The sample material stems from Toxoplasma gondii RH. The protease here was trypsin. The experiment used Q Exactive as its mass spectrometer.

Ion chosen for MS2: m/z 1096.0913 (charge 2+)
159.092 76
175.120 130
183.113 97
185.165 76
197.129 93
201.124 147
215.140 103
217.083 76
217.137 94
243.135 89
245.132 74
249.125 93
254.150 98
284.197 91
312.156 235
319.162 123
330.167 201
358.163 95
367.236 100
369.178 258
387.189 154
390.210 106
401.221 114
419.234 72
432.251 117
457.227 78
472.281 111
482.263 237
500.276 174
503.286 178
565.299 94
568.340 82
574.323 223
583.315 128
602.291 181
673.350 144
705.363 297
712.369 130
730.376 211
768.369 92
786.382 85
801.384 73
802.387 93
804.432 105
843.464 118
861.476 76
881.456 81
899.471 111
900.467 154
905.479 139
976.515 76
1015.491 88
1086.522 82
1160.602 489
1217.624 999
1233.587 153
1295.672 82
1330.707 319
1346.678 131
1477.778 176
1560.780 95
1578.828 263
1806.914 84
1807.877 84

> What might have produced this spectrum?
LSELGITFIGPSATVMAALGDK
Confidence: confident
Not ruled out: none close

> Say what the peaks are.
b2-H2O	183.113
int. IT-H2O	197.129
b2	201.124
int. IT	215.140
int. SE	217.083
int. EL	243.135
int. TF	249.125
int. LGI	284.197
b3-H2O	312.156
y3	319.162
b3	330.167
int. SELG	387.189
int. GITF	419.234
y4	432.251
a5	472.281
b5-H2O	482.263
b5	500.276
y5	503.286
y6	574.323
y7	705.363
y8	804.432
b8-H2O	843.464
b8	861.476
y9	905.479
y10	976.515
y12	1160.602
y13	1217.624
y14	1330.707
y15	1477.778
y16	1578.828

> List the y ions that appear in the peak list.
y3, y4, y5, y6, y7, y8, y9, y10, y12, y13, y14, y15 and y16.

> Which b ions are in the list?
b2, b3, b5 and b8.

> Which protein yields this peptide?
Acetyl-CoA carboxylase ACC1 (TGVEG_221320, B9QH60), residues 444 to 465; the same sequence is also encoded elsewhere (other genes: 1).

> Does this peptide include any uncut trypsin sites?
None were missed.